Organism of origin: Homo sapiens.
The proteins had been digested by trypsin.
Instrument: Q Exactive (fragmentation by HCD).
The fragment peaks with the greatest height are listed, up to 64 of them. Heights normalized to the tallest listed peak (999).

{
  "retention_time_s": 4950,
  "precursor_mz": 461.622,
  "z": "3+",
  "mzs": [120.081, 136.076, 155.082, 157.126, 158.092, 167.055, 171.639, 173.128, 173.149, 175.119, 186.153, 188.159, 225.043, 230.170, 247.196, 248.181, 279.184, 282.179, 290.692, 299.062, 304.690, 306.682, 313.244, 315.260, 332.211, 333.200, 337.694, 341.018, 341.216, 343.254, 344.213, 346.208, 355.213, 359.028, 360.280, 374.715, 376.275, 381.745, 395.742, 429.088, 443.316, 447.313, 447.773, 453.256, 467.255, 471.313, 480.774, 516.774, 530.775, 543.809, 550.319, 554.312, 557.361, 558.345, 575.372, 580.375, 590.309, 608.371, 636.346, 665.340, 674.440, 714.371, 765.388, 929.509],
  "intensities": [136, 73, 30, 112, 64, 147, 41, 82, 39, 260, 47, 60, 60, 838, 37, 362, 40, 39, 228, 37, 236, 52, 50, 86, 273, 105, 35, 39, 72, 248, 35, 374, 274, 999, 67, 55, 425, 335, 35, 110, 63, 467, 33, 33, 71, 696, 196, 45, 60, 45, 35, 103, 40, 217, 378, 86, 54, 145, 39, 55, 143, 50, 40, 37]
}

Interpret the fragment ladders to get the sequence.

The precursor has m/z 461.622 and charge 3+, which gives a neutral mass of 1381.844 Da.

y ions read from the C-terminal end; the starting point is water plus a proton (19.018):
y1 376.275: +357.257 = K(+229.16)
y2 447.313: +71.038 = A
y3 575.372: +128.059 = Q
y4 674.440: +99.068 = V
From the last y ion to the whole peptide (MH+): 708.41 = a gap, left open

Start at 1.007 (a proton) and follow the b series from the N-terminus:
b1 343.254: +342.247 = L/I with the terminal +229.16
b2 471.313: +128.059 = Q
b3 608.371: +137.058 = H

Between the cleavages of b 608.371 and y 674.440, by the precursor mass: 101.05 = T

The assignment is [TMT6plex]-LQHTVQAK[TMT6plex], and calculation gives its mass as 1381.845 Da. Note that the steps do not separate L from I.

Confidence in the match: 0.99
Fragment annotation:
| m/z | ion |
|---|---|
| 230.170 | intact tag |
| 304.690 | b3 2+ |
| 315.260 | a1 |
| 343.254 | b1 |
| 346.208 | b4-H2O 2+ |
| 355.213 | b4 2+ |
| 376.275 | y1 |
| 395.742 | b5-H2O 2+ |
| 443.316 | a2 |
| 447.313 | y2 |
| 447.773 | y6-H2O 2+ |
| 471.313 | b2 |
| 557.361 | y3-H2O |
| 558.345 | y3-NH3 |
| 575.372 | y3 |
| 580.375 | a3 |
| 608.371 | b3 |
| 674.440 | y4 |